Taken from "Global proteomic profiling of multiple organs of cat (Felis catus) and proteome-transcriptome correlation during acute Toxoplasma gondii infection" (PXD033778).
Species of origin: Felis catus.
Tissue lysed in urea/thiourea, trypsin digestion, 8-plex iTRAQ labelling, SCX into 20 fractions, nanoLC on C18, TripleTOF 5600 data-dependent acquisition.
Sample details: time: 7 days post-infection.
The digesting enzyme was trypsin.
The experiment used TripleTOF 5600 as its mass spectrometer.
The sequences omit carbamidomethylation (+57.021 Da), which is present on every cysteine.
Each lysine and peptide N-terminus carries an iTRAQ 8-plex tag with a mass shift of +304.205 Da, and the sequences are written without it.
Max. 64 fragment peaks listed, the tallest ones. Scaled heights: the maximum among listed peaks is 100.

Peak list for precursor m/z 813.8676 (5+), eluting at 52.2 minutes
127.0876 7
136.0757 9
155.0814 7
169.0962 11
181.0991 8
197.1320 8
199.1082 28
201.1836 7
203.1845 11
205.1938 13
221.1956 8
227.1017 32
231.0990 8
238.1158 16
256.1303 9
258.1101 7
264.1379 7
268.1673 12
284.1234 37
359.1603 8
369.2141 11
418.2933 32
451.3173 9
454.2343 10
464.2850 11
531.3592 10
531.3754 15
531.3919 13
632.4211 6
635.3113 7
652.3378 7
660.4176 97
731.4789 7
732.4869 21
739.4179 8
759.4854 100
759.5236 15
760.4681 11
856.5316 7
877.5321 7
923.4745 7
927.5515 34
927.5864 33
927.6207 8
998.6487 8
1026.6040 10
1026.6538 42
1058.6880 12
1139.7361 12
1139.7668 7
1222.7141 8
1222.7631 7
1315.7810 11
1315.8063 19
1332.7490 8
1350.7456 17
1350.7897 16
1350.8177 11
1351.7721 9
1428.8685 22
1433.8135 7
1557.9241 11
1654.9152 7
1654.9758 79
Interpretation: LLEVPAVLTEQYPEGLGPTVPELGAEGLRPLAK
Reliability: 0.99
Elemental formula: C172[13C]14H306N44[15N]2O54 | Monoisotopic mass: 4064.3023 Da | Share of listed intensity explained: 67% | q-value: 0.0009 | Order not fixed by the main ion series: T9-T19, G24-E26, G27-R29, P30-A32
Peak labels:
127.0876 7 internal GP-CO
136.0757 9 immonium Y
155.0814 7 internal GP
169.0962 11 internal PA
181.0991 8 n/a
197.1320 8 n/a
199.1082 28 internal PT
201.1836 7 n/a
203.1845 11 n/a
205.1938 13 n/a
221.1956 8 n/a
227.1017 32 internal PE
231.0990 8 n/a
238.1158 16 internal GPT-H2O
256.1303 9 internal GPT
258.1101 7 n/a
264.1379 7 n/a
268.1673 12 n/a
284.1234 37 internal PEG
359.1603 8 n/a
369.2141 11 internal LGPT
418.2933 32 b1
451.3173 9 y1
454.2343 10 n/a
464.2850 11 n/a
531.3592 10 n/a
531.3754 15 b2
531.3919 13 n/a
632.4211 6 a3
635.3113 7 n/a
652.3378 7 n/a
660.4176 97 b3
731.4789 7 n/a
732.4869 21 y4
739.4179 8 n/a
759.4854 100 b4
759.5236 15 n/a
760.4681 11 n/a
856.5316 7 b5
877.5321 7 y14²⁺
923.4745 7 n/a
927.5515 34 n/a
927.5864 33 b6
927.6207 8 n/a
998.6487 8 a7
1026.6040 10 n/a
1026.6538 42 b7
1058.6880 12 y7
1139.7361 12 b8
1139.7668 7 n/a
1222.7141 8 n/a
1222.7631 7 b9-H2O
1315.7810 11 n/a
1315.8063 19 y10
1332.7490 8 n/a
1350.7456 17 n/a
1350.7897 16 n/a
1350.8177 11 n/a
1351.7721 9 n/a
1428.8685 22 y11
1433.8135 7 n/a
1557.9241 11 y12
1654.9152 7 n/a
1654.9758 79 y13